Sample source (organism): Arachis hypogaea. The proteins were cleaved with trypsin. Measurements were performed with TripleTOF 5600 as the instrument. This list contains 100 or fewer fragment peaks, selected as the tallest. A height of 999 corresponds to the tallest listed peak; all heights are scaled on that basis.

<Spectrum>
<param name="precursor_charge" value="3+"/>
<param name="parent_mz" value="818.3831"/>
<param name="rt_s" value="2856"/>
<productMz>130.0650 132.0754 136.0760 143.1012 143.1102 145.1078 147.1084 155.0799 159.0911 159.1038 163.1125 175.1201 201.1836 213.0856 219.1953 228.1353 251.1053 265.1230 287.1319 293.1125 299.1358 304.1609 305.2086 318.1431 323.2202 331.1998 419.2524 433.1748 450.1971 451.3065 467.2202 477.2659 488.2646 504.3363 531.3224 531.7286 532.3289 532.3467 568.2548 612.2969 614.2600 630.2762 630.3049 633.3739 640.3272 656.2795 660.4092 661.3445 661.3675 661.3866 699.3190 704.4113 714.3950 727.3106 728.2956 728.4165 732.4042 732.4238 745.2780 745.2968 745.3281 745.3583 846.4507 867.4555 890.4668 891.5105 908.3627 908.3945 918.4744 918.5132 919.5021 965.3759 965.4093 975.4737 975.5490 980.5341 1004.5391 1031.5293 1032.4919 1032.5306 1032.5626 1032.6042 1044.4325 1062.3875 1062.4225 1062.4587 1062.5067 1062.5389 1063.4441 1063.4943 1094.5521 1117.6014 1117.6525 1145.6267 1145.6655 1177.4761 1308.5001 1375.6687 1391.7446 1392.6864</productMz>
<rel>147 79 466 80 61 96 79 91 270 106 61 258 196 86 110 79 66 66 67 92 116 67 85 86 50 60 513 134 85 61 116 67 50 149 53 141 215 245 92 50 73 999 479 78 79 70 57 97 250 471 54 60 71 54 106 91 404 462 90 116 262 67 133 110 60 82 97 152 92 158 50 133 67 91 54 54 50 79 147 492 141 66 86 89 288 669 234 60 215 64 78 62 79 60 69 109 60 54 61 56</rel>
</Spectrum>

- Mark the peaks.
  136.0760 imm Y, 155.0799 int PG, 159.0911 imm W, 175.1201 y1, 213.0856 int DP, 228.1353 int GGL, 287.1319 y2-NH3, 293.1125 int YE, 304.1609 y2, 318.1431 int PGY, 419.2524 b1, 433.1748 int DPGY, 450.1971 y3-NH3, 467.2202 y3, 504.3363 a2, 531.7286 y8^2, 532.3467 b2, 630.2762 y4, 661.3866 b3, 714.3950 b4-H2O, 727.3106 y5-H2O, 728.2956 y5-NH3, 732.4238 b4, 745.3281 y5, 908.3627 y6, 918.5132 b5, 965.4093 y7, 1004.5391 a7, 1032.5306 b7, 1044.4325 y8-H2O, 1062.4587 y8, 1145.6267 b8, 1177.4761 y9, 1308.5001 y10

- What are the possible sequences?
  [iTRAQ8plex]-NLEAWGGLMDPGYN[Deamidated]YYER, near certain, 99%